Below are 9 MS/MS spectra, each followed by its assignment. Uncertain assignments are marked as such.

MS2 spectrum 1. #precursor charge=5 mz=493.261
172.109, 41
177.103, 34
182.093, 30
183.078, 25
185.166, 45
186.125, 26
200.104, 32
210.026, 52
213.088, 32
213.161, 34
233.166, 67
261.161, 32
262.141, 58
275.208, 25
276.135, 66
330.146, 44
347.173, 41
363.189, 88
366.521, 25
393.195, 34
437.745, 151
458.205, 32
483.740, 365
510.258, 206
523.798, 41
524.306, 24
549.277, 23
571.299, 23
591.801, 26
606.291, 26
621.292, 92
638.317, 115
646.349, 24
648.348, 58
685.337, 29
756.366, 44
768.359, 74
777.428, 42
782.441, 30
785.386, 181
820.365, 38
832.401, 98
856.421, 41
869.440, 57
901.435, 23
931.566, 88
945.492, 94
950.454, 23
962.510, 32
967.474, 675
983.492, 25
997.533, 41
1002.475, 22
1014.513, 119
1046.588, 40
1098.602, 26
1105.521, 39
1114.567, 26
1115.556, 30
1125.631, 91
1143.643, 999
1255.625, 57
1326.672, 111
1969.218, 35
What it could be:
1. LFTFHADIC[+57.0215]TLPDTEK[+57.0215]QIKK (confidence 30%)
2. LFTFHADIC[+57.0215]TLPDTE[+57.0215]KQIKK (confidence 5%)
Peak labels, taking the likeliest candidate: 1143.643 (y9); 832.401 (b7); 945.492 (b8); 1125.631 (y9-H2O); 931.566 (y7); 233.166 (a2); 523.798 (y8 2+); 1046.588 (y8); 1105.521 (b9); 261.161 (b2); 275.208 (y2)

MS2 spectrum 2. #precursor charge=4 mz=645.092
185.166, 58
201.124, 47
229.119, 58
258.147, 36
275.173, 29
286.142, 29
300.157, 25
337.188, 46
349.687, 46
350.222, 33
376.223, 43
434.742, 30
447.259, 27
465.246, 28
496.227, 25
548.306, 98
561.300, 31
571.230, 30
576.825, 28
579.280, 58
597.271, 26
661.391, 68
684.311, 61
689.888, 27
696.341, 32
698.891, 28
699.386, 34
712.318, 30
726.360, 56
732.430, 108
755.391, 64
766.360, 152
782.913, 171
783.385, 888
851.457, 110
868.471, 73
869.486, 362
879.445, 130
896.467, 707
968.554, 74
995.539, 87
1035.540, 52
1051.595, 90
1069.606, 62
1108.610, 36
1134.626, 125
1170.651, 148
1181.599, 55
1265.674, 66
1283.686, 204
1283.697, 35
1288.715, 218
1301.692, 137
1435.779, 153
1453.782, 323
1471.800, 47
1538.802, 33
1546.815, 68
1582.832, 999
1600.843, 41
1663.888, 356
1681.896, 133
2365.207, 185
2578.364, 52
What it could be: none found

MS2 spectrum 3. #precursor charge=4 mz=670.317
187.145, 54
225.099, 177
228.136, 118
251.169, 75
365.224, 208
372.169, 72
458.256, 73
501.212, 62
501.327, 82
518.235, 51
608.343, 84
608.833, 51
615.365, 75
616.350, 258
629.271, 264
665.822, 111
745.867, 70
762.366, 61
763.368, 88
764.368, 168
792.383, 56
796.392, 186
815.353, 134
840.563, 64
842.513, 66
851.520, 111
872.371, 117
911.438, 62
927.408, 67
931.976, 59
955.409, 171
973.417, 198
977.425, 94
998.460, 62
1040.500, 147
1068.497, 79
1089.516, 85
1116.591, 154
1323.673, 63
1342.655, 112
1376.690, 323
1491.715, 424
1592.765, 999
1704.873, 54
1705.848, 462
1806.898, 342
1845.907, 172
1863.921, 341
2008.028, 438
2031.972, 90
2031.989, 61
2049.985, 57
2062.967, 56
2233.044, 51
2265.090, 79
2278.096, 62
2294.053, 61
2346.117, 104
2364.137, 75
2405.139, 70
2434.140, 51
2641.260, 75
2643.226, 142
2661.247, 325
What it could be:
1. SHFEQWGTLTDC[+57.0215]VVMRDPN[+0.9840]TKR (confidence 85%)
Share of listed intensity explained: 53%
Peak labels: 1592.765 (y13); 1705.848 (y14); 1491.715 (y12); 1806.898 (y15); 1863.921 (y16); 1376.690 (y11); 629.271 (b5); 616.350 (y5); 973.417 (b8); 225.099 (b2); 1845.907 (y16-H2O); 955.409 (b8-H2O); 815.353 (b6); 872.371 (b7); 665.822 (precursor-H2O 4+); 2031.972 (y17-H2O); 1068.497 (b9-H2O); 372.169 (b3); 501.212 (b4); 2049.985 (y17); 608.833 (y10 2+)

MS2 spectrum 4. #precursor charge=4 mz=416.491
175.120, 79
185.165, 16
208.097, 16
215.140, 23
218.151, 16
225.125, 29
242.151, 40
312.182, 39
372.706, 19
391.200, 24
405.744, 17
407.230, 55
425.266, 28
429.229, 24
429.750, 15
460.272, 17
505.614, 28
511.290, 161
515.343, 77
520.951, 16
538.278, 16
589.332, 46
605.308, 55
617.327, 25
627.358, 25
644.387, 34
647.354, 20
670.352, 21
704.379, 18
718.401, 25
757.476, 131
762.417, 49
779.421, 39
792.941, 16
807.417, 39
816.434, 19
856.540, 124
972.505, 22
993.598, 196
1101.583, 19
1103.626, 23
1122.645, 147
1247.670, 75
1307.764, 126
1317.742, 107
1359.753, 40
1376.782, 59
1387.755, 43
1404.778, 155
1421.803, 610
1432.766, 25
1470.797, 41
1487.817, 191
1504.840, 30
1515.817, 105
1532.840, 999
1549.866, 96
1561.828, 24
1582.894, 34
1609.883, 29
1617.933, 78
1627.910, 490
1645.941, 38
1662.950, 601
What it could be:
1. LQNK[+57.0215]EHVIEALRR (confidence 70%)
Peak labels: 1532.840 (y12-NH3); 1421.803 (y11); 1662.950 (precursor); 993.598 (y8); 1404.778 (y11-NH3); 1122.645 (y9); 757.476 (y6); 1307.764 (y10); 856.540 (y7); 1549.866 (y12); 175.120 (y1); 515.343 (y4); 242.151 (b2); 807.417 (b6); 779.421 (a6); 644.387 (y5); 225.125 (b2-NH3); 627.358 (y5-NH3); 670.352 (b5)

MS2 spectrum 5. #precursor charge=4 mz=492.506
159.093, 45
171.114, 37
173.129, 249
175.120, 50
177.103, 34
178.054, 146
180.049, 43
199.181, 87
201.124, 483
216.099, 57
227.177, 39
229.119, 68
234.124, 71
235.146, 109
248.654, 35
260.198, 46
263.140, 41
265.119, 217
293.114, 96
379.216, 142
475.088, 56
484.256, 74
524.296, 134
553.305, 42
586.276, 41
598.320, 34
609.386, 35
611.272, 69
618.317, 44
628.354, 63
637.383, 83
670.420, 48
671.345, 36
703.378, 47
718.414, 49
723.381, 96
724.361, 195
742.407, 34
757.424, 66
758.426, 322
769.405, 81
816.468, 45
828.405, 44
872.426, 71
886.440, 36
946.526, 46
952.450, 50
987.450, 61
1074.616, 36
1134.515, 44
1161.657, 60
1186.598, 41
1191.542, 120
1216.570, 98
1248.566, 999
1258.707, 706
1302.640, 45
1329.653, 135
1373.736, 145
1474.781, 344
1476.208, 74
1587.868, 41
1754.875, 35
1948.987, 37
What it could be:
1. YESLTDPSKLDSGK[+57.0215]ELK (confidence 55%)
2. YESLTDPSKLDSGKE[+57.0215]LK (confidence 15%)
Peak labels, taking the likeliest candidate: 1258.707 (y11); 1474.781 (y13); 265.119 (a2); 1373.736 (y12); 293.114 (b2); 1161.657 (y10); 718.414 (y6); 260.198 (y2); 946.526 (y8); 1587.868 (y14); 1074.616 (y9)

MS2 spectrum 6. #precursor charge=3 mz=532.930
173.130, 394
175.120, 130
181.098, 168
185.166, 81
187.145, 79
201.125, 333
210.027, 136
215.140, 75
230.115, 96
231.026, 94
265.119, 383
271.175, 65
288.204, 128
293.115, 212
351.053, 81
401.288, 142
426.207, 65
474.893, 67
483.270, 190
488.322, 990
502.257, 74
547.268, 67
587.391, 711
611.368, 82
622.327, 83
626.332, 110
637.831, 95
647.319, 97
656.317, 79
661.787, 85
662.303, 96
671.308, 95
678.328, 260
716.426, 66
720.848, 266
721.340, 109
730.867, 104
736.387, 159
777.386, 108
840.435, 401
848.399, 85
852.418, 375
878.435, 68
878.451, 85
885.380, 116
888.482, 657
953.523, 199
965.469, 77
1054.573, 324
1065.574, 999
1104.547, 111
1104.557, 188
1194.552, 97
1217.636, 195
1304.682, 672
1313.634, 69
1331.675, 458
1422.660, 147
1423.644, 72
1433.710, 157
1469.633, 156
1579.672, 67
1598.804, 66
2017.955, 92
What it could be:
1. YESLTDPSK[+57.0215]LDSGK (confidence 30%)
2. YESLTDPSKLD[+57.0215]SGK (confidence 5%)
Peak labels, taking the likeliest candidate: 1304.682 (y12); 888.482 (y8); 265.119 (a2); 293.115 (b2); 1217.636 (y11); 1104.557 (y10); 1433.710 (y13); 502.257 (y9 2+)

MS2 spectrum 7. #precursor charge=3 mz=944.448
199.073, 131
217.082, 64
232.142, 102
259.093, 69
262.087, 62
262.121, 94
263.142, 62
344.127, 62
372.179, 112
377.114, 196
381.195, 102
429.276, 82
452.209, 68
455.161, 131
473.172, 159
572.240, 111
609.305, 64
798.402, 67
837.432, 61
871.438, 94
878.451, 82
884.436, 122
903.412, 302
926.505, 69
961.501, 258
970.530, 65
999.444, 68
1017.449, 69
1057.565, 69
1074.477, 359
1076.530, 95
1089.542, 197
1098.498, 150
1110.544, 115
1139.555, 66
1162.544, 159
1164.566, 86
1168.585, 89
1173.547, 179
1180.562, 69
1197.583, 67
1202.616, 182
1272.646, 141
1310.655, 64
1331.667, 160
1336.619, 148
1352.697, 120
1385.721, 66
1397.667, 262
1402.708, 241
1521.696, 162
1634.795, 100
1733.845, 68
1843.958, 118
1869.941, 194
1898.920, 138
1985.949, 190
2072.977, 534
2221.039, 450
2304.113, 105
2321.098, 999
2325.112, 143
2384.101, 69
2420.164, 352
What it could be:
1. C[+39.9949]ISEVQANNVVLGQYVGNPDGEGEATK (confidence 40%)
Peak labels: 1074.477 (y11); 903.412 (y9); 1173.547 (y12); 1521.696 (y15); 473.172 (b4); 1098.498 (b10); 1336.619 (y13); 455.161 (b4-H2O); 572.240 (b5); 1634.795 (y16); 1017.449 (y10); 2384.101 (b23); 999.444 (y10-H2O); 1733.845 (y17); 452.209 (y9 2+); 1310.655 (b12); 344.127 (b3)

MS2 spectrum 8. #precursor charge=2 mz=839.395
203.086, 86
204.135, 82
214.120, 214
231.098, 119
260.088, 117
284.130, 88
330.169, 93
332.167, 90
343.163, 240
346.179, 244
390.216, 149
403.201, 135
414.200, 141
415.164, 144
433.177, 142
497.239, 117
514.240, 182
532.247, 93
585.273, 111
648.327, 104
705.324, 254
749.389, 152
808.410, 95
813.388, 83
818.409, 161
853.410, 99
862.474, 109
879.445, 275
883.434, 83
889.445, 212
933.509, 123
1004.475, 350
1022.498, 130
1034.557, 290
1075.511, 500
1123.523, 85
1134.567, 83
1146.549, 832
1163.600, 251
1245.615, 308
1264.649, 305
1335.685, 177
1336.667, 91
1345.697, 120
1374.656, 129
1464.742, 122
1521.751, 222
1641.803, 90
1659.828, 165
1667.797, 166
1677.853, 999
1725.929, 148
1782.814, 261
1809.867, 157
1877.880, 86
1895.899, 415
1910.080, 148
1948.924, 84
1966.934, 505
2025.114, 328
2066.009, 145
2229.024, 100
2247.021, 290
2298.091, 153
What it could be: unidentified

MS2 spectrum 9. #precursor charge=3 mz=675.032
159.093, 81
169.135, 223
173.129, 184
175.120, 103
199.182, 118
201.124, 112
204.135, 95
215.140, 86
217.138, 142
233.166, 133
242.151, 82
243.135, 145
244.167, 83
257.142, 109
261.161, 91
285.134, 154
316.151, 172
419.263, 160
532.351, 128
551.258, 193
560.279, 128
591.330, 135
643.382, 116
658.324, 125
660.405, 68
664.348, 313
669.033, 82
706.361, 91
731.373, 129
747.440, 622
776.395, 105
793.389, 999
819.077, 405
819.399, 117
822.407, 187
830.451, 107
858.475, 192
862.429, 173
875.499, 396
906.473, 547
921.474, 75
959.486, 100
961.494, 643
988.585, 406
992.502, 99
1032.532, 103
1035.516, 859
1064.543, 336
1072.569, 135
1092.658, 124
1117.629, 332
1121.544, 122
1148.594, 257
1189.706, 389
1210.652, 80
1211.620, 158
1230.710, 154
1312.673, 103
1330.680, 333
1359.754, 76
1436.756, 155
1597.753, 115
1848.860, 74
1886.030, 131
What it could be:
1. HGVQELEIELQSQLSKK[+57.0215] (confidence 55%)
2. HGVQELEIELQSQLSK[+57.0215]K (confidence 15%)
Peak labels, taking the likeliest candidate: 793.389 (b7); 1035.516 (b9); 747.440 (y6); 906.473 (b8); 988.585 (y8); 875.499 (y7); 1117.629 (y9); 664.348 (b6); 1148.594 (b10); 551.258 (b5); 858.475 (y7-NH3); 173.129 (LS-CO internal); 419.263 (y3); 1230.710 (y10); 243.135 (EL internal); 1886.030 (y16); 532.351 (y4); 643.382 (y5-NH3); 201.124 (LS internal); 204.135 (y1); 215.140 (EL-CO internal); 242.151 (LQ internal); 669.033 (precursor-H2O 3+); 1359.754 (y11); 660.405 (y5)

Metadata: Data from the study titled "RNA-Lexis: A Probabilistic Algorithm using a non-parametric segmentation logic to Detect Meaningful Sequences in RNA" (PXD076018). Source organism: Homo sapiens. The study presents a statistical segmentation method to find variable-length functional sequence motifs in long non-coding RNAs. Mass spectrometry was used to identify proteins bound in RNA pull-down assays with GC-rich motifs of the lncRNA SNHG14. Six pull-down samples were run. Peptides were produced with trypsin as the protease. Instrument used: Orbitrap Exploris 480. Peaks come from MaxQuant's processed lists, in which most multiply charged fragments are given as 1+.